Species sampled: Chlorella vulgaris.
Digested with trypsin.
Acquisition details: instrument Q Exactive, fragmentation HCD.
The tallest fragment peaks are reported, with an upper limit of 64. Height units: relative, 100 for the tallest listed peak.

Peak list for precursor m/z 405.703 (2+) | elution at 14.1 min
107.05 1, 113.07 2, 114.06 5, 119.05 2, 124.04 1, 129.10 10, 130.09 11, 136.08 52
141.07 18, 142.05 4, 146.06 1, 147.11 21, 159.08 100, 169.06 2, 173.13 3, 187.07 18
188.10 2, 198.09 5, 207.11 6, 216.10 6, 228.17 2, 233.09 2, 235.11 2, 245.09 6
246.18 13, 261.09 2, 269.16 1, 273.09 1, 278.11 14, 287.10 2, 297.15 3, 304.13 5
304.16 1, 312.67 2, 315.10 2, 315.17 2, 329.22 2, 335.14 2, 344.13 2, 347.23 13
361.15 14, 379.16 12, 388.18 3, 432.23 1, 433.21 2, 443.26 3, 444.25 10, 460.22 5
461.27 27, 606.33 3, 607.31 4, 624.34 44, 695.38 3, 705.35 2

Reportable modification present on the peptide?
Nope.

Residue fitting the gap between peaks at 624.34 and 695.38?
The two peaks differ by 71.04; this matches alanine (A), residue mass 71.04.

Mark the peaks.
y1 147.11, y2 246.18, y3 347.23, y4 461.27, y5 624.34, y5²⁺ 312.67, y6 695.38, b2 187.07, y1-H2O 129.10, y1-NH3 130.09, y2-H2O 228.17, y3-H2O 329.22, y4-H2O 443.26, y4-NH3 444.25, y5-H2O 606.33, y5-NH3 607.31, y5-NH3²⁺ 304.16, b2-H2O 169.06, a2 159.08, int. NT-CO 188.10, int. NT-H2O 198.09, int. AY-CO 207.11, int. NT 216.10, int. AY 235.11, int. YN 278.11, int. NTV-H2O 297.15, int. NTV 315.17, int. YNT-H2O 361.15, int. YNT 379.16, imm Y 136.08

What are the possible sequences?
- DAYNTVK - 99%

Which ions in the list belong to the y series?
y1, y2, y3, y4, y5 and y6.